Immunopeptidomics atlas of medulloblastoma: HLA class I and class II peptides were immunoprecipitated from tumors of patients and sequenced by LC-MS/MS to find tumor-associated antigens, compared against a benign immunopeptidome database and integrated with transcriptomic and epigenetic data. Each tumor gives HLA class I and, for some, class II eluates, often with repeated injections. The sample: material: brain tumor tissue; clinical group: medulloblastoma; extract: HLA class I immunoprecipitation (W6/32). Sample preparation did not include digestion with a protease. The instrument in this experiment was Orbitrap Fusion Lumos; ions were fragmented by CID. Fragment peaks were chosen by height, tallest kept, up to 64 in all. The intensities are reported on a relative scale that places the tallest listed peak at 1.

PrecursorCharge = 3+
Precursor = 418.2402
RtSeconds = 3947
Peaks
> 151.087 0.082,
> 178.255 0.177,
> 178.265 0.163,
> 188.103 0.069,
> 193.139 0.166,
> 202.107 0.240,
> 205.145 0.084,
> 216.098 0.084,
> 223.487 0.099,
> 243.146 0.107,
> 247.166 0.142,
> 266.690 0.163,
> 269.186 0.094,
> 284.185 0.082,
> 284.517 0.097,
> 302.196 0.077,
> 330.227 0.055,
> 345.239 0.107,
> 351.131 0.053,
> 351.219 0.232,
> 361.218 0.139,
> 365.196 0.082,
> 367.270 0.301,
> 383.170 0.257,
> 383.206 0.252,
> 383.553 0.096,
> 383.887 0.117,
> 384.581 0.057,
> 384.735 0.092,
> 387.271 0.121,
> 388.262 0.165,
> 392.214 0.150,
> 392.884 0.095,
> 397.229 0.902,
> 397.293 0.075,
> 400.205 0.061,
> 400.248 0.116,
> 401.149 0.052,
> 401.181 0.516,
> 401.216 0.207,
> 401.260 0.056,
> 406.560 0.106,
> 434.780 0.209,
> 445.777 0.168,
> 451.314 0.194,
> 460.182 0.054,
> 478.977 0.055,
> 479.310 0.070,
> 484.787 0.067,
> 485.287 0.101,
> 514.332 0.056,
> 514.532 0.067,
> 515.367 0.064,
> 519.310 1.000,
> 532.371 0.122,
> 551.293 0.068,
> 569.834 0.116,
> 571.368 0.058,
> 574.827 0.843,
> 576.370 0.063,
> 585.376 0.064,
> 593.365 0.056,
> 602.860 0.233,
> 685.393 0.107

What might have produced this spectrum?
1) NTFDFIKVLR: 99%

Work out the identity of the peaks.
188.103 [a2]; 216.098 [b2]; 387.271 [y3]; 388.262 [y6^2]; 445.777 [y7^2]; 460.182 [b4-18]; 515.367 [y4]; 519.310 [y8^2]; 569.834 [y9^2]

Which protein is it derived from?
U5 small nuclear ribonucleoprotein 200 kDa helicase (SNRNP200, O75643), residues 313 to 322.

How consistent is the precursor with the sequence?
Theory gives m/z 418.2398; the error is then +1.0 ppm.